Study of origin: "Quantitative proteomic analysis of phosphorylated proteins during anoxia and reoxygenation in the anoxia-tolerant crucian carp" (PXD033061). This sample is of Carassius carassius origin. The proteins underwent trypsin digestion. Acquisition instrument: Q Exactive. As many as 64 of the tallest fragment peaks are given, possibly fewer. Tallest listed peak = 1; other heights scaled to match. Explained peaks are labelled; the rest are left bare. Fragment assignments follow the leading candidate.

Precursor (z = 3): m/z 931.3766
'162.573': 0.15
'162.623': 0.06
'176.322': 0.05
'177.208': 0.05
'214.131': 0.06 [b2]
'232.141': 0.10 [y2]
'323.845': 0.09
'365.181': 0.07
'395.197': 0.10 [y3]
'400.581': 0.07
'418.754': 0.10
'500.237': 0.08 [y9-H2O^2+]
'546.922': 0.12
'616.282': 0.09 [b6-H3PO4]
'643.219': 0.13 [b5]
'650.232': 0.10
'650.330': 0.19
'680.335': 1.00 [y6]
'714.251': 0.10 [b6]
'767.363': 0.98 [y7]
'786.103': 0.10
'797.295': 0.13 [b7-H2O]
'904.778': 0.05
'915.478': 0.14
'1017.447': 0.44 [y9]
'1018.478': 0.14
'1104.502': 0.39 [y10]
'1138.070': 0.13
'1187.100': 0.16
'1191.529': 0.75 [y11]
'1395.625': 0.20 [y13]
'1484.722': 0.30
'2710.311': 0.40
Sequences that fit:
1) RGS(ph)FDATGSGFSM(ox)GFSSSYSPTSYGR | 0.90
Mods: phosphorylation on S3 and oxidation on M13
Formula: C116H167N32O45PS
Monoisotopic mass: 2791.1221 Da
Share of listed intensity explained: 65%
Cleavages seen: 11 of 25